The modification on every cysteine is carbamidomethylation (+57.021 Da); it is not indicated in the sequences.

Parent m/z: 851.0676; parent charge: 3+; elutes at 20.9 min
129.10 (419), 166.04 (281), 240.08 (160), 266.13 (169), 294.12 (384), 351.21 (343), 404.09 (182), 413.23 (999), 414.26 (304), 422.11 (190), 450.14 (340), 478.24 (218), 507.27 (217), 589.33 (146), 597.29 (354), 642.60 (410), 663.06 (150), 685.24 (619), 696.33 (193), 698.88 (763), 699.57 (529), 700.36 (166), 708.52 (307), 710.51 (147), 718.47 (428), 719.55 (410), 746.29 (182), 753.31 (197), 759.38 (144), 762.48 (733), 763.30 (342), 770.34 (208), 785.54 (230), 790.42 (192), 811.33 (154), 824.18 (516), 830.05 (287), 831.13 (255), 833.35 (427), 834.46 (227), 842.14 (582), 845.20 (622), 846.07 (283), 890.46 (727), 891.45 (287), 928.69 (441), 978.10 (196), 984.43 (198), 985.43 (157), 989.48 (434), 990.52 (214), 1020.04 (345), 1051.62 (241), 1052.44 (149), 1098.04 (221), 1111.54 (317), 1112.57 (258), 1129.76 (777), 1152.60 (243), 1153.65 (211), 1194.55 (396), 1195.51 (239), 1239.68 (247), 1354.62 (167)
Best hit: (+27.99)-HQGVM(+15.99)VGMGQKDSYVGDEAQSKR
P(correct): 60%
Other candidates: another sequence or form (40%)
Neutral mass: 2550.181 Da
Fragment assignments:
129.10 419 none
166.04 281 b1
240.08 160 none
266.13 169 a2
294.12 384 b2
351.21 343 b3
404.09 182 none
413.23 999 none
414.26 304 none
422.11 190 none
450.14 340 b4
478.24 218 none
507.27 217 none
589.33 146 y5
597.29 354 b5
642.60 410 none
663.06 150 none
685.24 619 none
696.33 193 b6
698.88 763 none
699.57 529 none
700.36 166 none
708.52 307 none
710.51 147 none
718.47 428 y6
719.55 410 none
746.29 182 none
753.31 197 b7
759.38 144 none
762.48 733 none
763.30 342 none
770.34 208 none
785.54 230 none
790.42 192 none
811.33 154 none
824.18 516 none
830.05 287 none
831.13 255 none
833.35 427 y7
834.46 227 none
842.14 582 none
845.20 622 parent-H2O^3+
846.07 283 none
890.46 727 y8
891.45 287 y8 M+1
928.69 441 y17^2+
978.10 196 y18^2+
984.43 198 none
985.43 157 none
989.48 434 y9
990.52 214 y9 M+1
1020.04 345 none
1051.62 241 y19^2+
1052.44 149 none
1098.04 221 none
1111.54 317 none
1112.57 258 none
1129.76 777 y21^2+
1152.60 243 y10
1153.65 211 y10 M+1
1194.55 396 none
1195.51 239 none
1239.68 247 y11
1354.62 167 y12

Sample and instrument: Sample organism: Sus scrofa domesticus. Sample conditions: strain: Duroc; material: seminal plasma extracellular vesicles; method: nano-LC C18, Orbitrap Fusion Lumos, positive mode, data-dependent acquisition. Proteins were digested with trypsin. Peptides were fragmented with HCD. Expect fragment mass errors of up to 0.5 m/z.